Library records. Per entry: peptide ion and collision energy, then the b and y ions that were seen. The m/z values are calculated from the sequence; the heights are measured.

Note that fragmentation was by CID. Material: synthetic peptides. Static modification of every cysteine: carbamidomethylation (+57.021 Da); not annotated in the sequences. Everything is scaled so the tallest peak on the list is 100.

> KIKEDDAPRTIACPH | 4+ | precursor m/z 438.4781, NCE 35
124.099 / 1 <b3^3>
127.068 / 1 <y2^2>
156.077 / 7 <y1>
167.113 / 1 <b4^3>
205.455 / 1 <b5^3>
207.084 / 1 <y3^2>
242.186 / 5 <b2>
242.602 / 5 <y4^2>
243.797 / 1 <b6^3>
250.166 / 1 <b4^2>
253.130 / 8 <y2>
267.476 / 3 <b7^3>
285.482 / 1 <y7^3>
299.144 / 21 <y5^2>
307.679 / 4 <b5^2>
317.832 / 5 <y8^3>
341.512 / 2 <y9^3>
349.668 / 1 <y6^2>
351.861 / 2 <b9^3>
365.193 / 4 <b6^2>
370.281 / 2 <b3>
379.854 / 3 <y10^3>
385.544 / 1 <b10^3>
400.711 / 3 <b7^2>
413.160 / 3 <y3>
418.196 / 6 <y11^3>
423.238 / 60 <b11^3>
446.917 / 4 <b12^3>
461.210 / 1 <y12^3>
476.245 / 82 <y8^2>
484.197 / 9 <y4>
499.324 / 1 <b4>
500.261 / 3 <b13^3>
503.909 / 20 <y13^3>
511.764 / 29 <y9^2>
527.288 / 1 <b9^2>
532.612 / 1 <b14^3>
541.603 / 100 <y14^3>
569.277 / 44 <y10^2>
577.812 / 1 <b10^2>
597.281 / 5 <y5>
614.351 / 1 <b5>
626.791 / 6 <y11^2>
634.354 / 1 <b11^2>
669.872 / 5 <b12^2>
691.312 / 17 <y12^2>
698.329 / 2 <y6>
729.378 / 1 <b6>
749.888 / 2 <b13^2>
755.359 / 1 <y13^2>
798.414 / 1 <b14^2>
800.415 / 1 <b7>
951.483 / 1 <y8>

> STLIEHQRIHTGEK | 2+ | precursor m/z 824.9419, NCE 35
276.155 / 1 <y2>
302.171 / 4 <b3>
333.177 / 7 <y3>
415.255 / 4 <b4>
434.225 / 24 <y4>
483.262 / 1 <b8^2>
539.804 / 1 <b9^2>
544.298 / 7 <b5>
553.297 / 27 <y9^2>
571.283 / 17 <y5>
608.333 / 7 <b10^2>
617.818 / 16 <y10^2>
658.857 / 2 <b11^2>
674.360 / 10 <y11^2>
681.357 / 11 <b6>
684.367 / 10 <y6>
687.368 / 8 <b12^2>
730.902 / 8 <y12^2>
751.889 / 100 <b13^2>
781.426 / 12 <y13^2>
809.415 / 17 <b7>
840.469 / 18 <y7>
965.516 / 23 <b8>
968.527 / 19 <y8>
1078.600 / 34 <b9>
1105.586 / 29 <y9>
1215.659 / 42 <b10>
1234.629 / 14 <y10>
1316.707 / 4 <b11>
1347.713 / 3 <y11>
1373.728 / 1 <b12>
1460.797 / 1 <y12>
1502.771 / 2 <b13>
1561.844 / 1 <y13>

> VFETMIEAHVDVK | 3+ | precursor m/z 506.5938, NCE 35
147.113 / 1 <y1>
181.108 / 1 <y3^2>
246.181 / 12 <y2>
247.144 / 14 <b2>
299.171 / 1 <y5^2>
334.690 / 1 <y6^2>
361.208 / 1 <y3>
376.187 / 3 <b3>
399.211 / 1 <y7^2>
455.753 / 3 <y8^2>
460.277 / 1 <y4>
477.234 / 2 <b4>
521.273 / 3 <y9^2>
529.752 / 1 <b9^2>
571.797 / 10 <y10^2>
579.287 / 1 <b10^2>
597.336 / 1 <y5>
608.275 / 2 <b5>
636.319 / 100 <y11^2>
636.800 / 100 <b11^2>
668.373 / 1 <y6>
686.334 / 1 <b12^2>
709.853 / 24 <y12^2>
721.359 / 1 <b6>
797.415 / 2 <y7>
850.401 / 1 <b7>
910.499 / 1 <y8>
921.439 / 1 <b8>
1041.540 / 1 <y9>
1058.498 / 1 <b9>
1142.587 / 1 <y10>
1272.593 / 1 <b11>

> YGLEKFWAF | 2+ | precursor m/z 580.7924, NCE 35
166.086 / 6 <y1>
221.092 / 4 <b2>
237.123 / 7 <y2>
296.160 / 1 <b5^2>
334.176 / 4 <b3>
414.208 / 2 <y6^2>
423.203 / 4 <y3>
463.219 / 17 <b4>
470.750 / 12 <y7^2>
498.253 / 100 <b8^2>
570.271 / 5 <y4>
591.314 / 2 <b5>
698.366 / 10 <y5>
738.382 / 4 <b6>
827.409 / 10 <y6>
924.461 / 15 <b7>
940.493 / 5 <y7>
995.499 / 31 <b8>
997.514 / 3 <y8>

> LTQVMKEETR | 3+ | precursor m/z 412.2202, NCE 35
175.119 / 4 <y1>
203.108 / 1 <y3^2>
215.139 / 38 <b2>
267.630 / 1 <y4^2>
276.167 / 11 <y2>
331.677 / 4 <y5^2>
343.198 / 2 <b3>
351.204 / 2 <b6^2>
397.197 / 16 <y6^2>
405.209 / 3 <y3>
415.726 / 1 <b7^2>
442.266 / 2 <b4>
446.731 / 20 <y7^2>
480.247 / 17 <b8^2>
510.761 / 100 <y8^2>
530.771 / 1 <b9^2>
534.252 / 7 <y4>
561.285 / 50 <y9^2>
573.307 / 2 <b5>
662.347 / 1 <y5>
701.401 / 1 <b6>
793.387 / 1 <y6>
830.444 / 1 <b7>

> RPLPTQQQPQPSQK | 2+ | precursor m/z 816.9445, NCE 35
254.161 / 2 <b2>
275.171 / 2 <y2>
362.203 / 2 <y3>
367.245 / 6 <b3>
411.235 / 1 <b7^2>
459.256 / 45 <y4>
464.298 / 1 <b4>
475.264 / 2 <b8^2>
523.791 / 1 <b9^2>
565.346 / 3 <b5>
587.820 / 4 <b10^2>
633.826 / 1 <y11^2>
636.346 / 1 <b11^2>
679.862 / 3 <b12^2>
684.367 / 37 <y6>
690.367 / 1 <y12^2>
693.404 / 7 <b6>
738.894 / 1 <y13^2>
743.892 / 10 <b13^2>
821.463 / 3 <b7>
940.485 / 2 <y8>
949.521 / 71 <b8>
1046.574 / 3 <b9>
1068.543 / 1 <y9>
1169.591 / 1 <y10>
1174.633 / 100 <b10>
1266.644 / 10 <y11>
1271.686 / 1 <b11>
1358.718 / 7 <b12>
1379.728 / 4 <y12>
1476.781 / 3 <y13>
1486.776 / 5 <b13>

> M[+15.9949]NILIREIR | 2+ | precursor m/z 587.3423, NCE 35
175.119 / 12 <y1>
262.086 / 6 <b2>
288.203 / 100 <y2>
375.170 / 14 <b3>
379.223 / 3 <b6^2>
400.261 / 4 <y6^2>
417.246 / 5 <y3>
488.254 / 7 <b4>
500.286 / 10 <b8^2>
573.347 / 29 <y4>
601.338 / 3 <b5>
686.431 / 9 <y5>
757.439 / 7 <b6>
886.482 / 92 <b7>
912.599 / 5 <y7>
999.566 / 20 <b8>
1026.642 / 11 <y8>

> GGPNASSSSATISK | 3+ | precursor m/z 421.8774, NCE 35
147.113 / 5 <y1>
174.118 / 1 <y3^2>
212.103 / 19 <b3>
224.642 / 7 <y4^2>
234.145 / 23 <y2>
260.160 / 4 <y5^2>
303.676 / 41 <y6^2>
326.146 / 100 <b4>
347.193 / 37 <y7^2>
347.229 / 37 <y3>
390.709 / 34 <y8^2>
397.183 / 98 <b5>
448.277 / 38 <y4>
469.743 / 19 <y10^2>
484.215 / 45 <b6>
519.314 / 67 <y5>
526.765 / 16 <y11^2>
571.247 / 39 <b7>
575.291 / 31 <y12^2>
606.346 / 63 <y6>
658.279 / 27 <b8>
693.378 / 17 <y7>
745.311 / 15 <b9>
780.410 / 8 <y8>
816.348 / 4 <b10>

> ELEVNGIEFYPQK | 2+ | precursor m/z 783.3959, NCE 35
243.134 / 2 <b2>
275.171 / 1 <y2>
372.177 / 100 <b3>
372.224 / 100 <y3>
471.245 / 10 <b4>
535.287 / 67 <y4>
585.288 / 3 <b5>
597.811 / 1 <y10^2>
642.309 / 2 <b6>
682.356 / 30 <y5>
755.393 / 10 <b7>
811.398 / 64 <y6>
884.436 / 6 <b8>
924.483 / 19 <y7>
981.504 / 24 <y8>
1031.504 / 14 <b9>
1095.547 / 24 <y9>
1194.568 / 47 <b10>
1194.615 / 47 <y10>
1291.620 / 1 <b11>
1323.658 / 4 <y11>
1419.679 / 3 <b12>